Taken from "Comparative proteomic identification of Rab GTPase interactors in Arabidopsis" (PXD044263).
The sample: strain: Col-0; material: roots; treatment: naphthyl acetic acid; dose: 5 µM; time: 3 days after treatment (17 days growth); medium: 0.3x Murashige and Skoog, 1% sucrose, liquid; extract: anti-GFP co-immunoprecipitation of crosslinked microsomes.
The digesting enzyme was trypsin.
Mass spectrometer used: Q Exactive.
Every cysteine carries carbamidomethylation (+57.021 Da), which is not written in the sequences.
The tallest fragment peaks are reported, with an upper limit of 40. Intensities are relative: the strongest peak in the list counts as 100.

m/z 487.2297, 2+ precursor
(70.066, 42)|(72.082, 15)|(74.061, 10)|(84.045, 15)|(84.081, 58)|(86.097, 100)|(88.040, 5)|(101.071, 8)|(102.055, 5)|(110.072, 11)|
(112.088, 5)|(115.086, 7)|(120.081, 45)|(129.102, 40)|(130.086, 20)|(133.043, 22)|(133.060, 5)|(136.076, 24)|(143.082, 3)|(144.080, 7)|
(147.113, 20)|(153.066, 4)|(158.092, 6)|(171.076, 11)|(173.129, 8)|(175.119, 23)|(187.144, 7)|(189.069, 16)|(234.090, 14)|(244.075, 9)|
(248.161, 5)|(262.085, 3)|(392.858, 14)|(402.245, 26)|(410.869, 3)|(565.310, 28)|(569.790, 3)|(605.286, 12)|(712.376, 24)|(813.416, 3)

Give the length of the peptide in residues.
8 residues.

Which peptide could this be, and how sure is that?
CTFYGGLR - high

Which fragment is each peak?
- 74.061: imm. T
- 86.097: imm. L/I
- 112.088: imm. R-NH3
- 120.081: imm. F
- 133.043: a1
- 136.076: imm. Y
- 158.092: y1-NH3
- 175.119: y1
- 234.090: a2
- 244.075: b2-H2O
- 262.085: b2
- 402.245: y4
- 565.310: y5
- 712.376: y6
- 813.416: y7

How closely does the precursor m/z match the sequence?
The calculated m/z equals 487.2316; accordingly, the error equals -4.0 ppm.